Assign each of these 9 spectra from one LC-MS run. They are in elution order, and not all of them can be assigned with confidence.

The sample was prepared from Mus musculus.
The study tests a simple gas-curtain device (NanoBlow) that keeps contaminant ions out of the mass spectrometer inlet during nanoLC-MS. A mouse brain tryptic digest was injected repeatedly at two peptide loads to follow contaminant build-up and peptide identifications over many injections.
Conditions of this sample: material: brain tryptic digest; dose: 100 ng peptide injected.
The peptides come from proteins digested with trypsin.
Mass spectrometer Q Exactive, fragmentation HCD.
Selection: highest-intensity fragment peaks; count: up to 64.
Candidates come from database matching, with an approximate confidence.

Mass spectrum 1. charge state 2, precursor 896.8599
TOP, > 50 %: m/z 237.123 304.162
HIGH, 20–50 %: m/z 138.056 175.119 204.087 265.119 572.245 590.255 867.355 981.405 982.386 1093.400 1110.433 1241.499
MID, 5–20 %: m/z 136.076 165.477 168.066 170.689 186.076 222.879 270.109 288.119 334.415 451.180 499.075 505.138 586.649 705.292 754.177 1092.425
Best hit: TYTDAMQNYN(deam)GNDER [tentative, 60%] / TYTDAMQN(deam)YNGNDER [speculative, 35%] / TYTDAMQ(deam)NYNGNDER [speculative, 5%]
Localization is not certain.
Peak labels under the best match:
ion	m/z
Imm-Y	136.076
y1	175.119
a2	237.123
b2	265.119
int TDA-18	270.109
int TDA	288.119
y2	304.162
int YTDA	451.180
y5-18	572.245
y5	590.255
y6	705.292
y8	982.386
y9-18	1092.425
y9	1110.433
y10	1241.499

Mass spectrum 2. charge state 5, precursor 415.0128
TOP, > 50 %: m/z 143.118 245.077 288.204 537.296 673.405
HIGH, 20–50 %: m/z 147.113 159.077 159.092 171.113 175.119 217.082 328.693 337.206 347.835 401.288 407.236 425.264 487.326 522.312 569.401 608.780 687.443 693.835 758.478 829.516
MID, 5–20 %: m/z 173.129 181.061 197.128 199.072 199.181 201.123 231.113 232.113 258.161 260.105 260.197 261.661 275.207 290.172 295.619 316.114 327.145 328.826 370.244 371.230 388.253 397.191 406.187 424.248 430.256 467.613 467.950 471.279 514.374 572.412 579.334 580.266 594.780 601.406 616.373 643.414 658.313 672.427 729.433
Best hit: HEEH(cam)ERPPFVAYPHLR [speculative, 30%] / (cam)-HEEHERPPFVAYPHLR [speculative, 20%] / H(cam)EEHERPPFVAYPHLR [speculative, 20%]
Localization is not certain.
Peak labels under the best match:
ion	m/z
y1	175.119
y4^2	261.661
y2	288.204
b4^2	295.619
b9^3	406.187
y3	425.264
y4	522.312
b9^2	608.780
b10^2	658.313
b11^2	693.835

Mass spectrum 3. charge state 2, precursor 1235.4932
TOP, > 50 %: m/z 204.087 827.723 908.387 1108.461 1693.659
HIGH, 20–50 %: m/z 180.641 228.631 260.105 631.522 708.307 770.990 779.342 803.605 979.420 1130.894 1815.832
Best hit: MQEEDQEEDQVEAEASADEMR isolated at M+1 [good, 85%]
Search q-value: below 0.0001
Stretches of unproven order: M1-Q2, E3-V11, S16-R21
Peak labels:
ion	m/z
b2	260.105
y6	708.307
y7	779.342
y8	908.387
y9	979.420
y10	1108.461

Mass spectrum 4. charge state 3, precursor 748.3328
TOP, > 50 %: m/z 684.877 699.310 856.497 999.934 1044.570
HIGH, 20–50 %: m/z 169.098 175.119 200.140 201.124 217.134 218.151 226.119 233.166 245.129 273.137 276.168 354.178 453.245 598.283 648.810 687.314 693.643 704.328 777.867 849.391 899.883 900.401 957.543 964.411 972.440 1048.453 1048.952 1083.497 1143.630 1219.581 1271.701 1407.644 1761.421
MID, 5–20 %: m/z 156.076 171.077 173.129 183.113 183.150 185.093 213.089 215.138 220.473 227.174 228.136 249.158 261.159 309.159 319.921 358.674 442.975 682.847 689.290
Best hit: FPAEDEFPDLSSH(cam)NNHMAK [speculative, 35%] / FPAEDEFPDLSSHNNH(cam)MAK [speculative, 35%]
Localization is not certain.
Peak labels under the best match:
ion	m/z
y2-18	200.140
y2-17	201.124
a2	217.134
y2	218.151
b2	245.129
y10^2	598.283
b6	689.290
y18^3	699.310
y12^2	704.328
y13^2	777.867
y15^2	899.883
y16^2	964.411
y17^2	999.934
y18^2	1048.453
b18^2	1048.952
y12	1407.644

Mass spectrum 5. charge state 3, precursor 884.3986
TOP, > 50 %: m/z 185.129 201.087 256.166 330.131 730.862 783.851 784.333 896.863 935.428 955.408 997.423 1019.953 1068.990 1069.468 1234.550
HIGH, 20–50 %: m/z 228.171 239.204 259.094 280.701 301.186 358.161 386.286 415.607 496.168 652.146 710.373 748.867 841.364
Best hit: ALAEEVEVQDGPN(deam)DDGEM(ox)FMRPGK [speculative, 25%] / ALAEEVEVQ(deam)DGPNDDGEM(ox)FMRPGK [speculative, 10%]
Localization is not certain.
Peak labels under the best match:
ion	m/z
b2	185.129
a3	228.171
b3	256.166
y3	301.186
int AEE	330.131
int EEV	358.161
y14^2	784.333
y16-18^2	896.863
y17^2	955.408
y19^2	1069.468
y11-64	1234.550

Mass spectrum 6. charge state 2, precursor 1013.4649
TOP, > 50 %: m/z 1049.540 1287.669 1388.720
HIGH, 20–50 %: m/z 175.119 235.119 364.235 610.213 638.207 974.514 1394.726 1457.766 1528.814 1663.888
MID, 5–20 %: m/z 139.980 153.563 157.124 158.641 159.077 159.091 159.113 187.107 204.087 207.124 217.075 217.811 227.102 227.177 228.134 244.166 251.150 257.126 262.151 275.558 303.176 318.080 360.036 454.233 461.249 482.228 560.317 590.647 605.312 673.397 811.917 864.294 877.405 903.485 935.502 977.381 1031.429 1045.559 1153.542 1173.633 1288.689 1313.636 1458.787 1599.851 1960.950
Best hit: C(pyrocam)MEPHPEIPSTFNSLQR [tentative, 40%]
Peak labels:
ion	m/z
y1	175.119
y2	303.176
a5	610.213
b5	638.207
y14^2	811.917
b7	864.294
b8	977.381
y9	1049.540
y12	1388.720

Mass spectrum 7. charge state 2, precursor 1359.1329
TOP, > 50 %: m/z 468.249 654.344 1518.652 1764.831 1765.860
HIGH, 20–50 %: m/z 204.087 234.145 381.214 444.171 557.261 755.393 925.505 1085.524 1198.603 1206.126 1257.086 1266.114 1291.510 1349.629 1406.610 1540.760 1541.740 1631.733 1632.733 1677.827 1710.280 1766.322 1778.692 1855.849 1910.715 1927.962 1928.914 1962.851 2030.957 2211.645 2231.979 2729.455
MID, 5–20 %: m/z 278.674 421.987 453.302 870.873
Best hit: ADQELMTYSHDN(deam)IIC(cam)GITSVSFSK [tentative, 50%] / ADQELMTYSHDNIIC(cam)GITSVSFSK isolated at M+1 [speculative, 35%]
Either deamidation, or the instrument picked a heavier isotope.
Peak labels under the best match:
ion	m/z
y2	234.145
y3	381.214
b4	444.171
y4	468.249
b5	557.261
y6	654.344
y7	755.393
y9	925.505
y10	1085.524
y11	1198.603
y22-18^2	1257.086
y22^2	1266.114
b11	1291.510
y14	1541.740
b14	1632.733
y16	1765.860
y17	1928.914
b17	1962.851
b20-18	2231.979

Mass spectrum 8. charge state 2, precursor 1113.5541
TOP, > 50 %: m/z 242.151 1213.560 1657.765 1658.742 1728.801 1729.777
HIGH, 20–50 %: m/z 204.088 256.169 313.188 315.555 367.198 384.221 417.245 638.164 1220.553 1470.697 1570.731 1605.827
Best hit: LQAALASTQQFQQMFDELR isolated at M+1 [good, 85%]
Stretches of unproven order: L1-Q2, T8-Q10, F11-D16, E17-R19
Peak labels:
ion	m/z
b2	242.151
b3	313.188
b4-17	367.198
b4	384.221
y3	417.245
y9	1213.560
y12	1570.731
y13	1657.765
y14	1728.801

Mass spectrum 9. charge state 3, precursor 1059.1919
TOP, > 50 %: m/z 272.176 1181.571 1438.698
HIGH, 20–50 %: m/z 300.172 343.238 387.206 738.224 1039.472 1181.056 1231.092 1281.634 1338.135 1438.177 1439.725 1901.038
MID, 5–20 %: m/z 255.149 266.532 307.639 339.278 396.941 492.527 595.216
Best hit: WISLNTVALVTDN(deam)AVYHWSMEGESQPVK [speculative, 25%] / WISLNTVALVTDNAVYHWSMEGESQ(deam)PVK [speculative, 10%]
Localization is not certain.
Peak labels under the best match:
ion	m/z
a2	272.176
b2	300.172
y3	343.238
b3	387.206
y21^2	1181.571
y22^2	1231.092
y23^2	1281.634
y26^2	1438.698